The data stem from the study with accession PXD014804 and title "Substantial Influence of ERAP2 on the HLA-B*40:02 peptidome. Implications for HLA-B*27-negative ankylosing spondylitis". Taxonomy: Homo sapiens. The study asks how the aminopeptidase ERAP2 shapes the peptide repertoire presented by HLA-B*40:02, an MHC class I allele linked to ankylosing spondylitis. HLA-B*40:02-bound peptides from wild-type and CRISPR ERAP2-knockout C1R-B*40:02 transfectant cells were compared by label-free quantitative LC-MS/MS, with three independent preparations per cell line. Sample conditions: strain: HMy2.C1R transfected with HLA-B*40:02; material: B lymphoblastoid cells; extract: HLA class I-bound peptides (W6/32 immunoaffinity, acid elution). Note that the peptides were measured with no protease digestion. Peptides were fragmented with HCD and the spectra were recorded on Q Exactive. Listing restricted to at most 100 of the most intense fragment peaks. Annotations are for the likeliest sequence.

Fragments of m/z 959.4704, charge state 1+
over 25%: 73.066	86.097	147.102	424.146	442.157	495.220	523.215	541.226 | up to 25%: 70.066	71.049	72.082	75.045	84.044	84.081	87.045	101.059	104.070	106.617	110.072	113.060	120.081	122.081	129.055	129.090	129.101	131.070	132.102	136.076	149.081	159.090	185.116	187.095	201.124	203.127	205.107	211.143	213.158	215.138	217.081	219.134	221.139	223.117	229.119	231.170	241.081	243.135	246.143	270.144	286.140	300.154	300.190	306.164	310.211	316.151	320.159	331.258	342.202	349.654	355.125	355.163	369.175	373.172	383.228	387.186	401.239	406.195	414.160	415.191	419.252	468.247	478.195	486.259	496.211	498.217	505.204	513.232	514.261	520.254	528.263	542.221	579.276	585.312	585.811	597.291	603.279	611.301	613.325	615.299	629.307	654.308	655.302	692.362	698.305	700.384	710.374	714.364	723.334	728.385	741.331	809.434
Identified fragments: Imm-V 72.082 | a1 84.044 | Imm-L/I 86.097 | y1 132.102 | y2-H2O 201.124 | internal-VL 213.158 | y2 219.134 | b2 241.081 | internal-SVL 300.190 | y3 306.164 | b3 355.125 | y4-H2O 401.239 | a4 414.160 | y4 419.252 | b4-H2O 424.146 | b4 442.157 | a5 513.232 | b5-H2O 523.215 | b5 541.226 | b6 654.308 | b7-H2O 723.334 | b7 741.331
Candidate: (-17.03)-QENSVLSSL 0.99
Mods: cyclisation to pyroglutamate on the N-terminus
Chemical formula: C40H66N10O17
Theoretical neutral mass: 958.4607 Da
Mass error: +2.5 ppm
Matched intensity: 47%
Backbone bonds with an ion: 7 of 8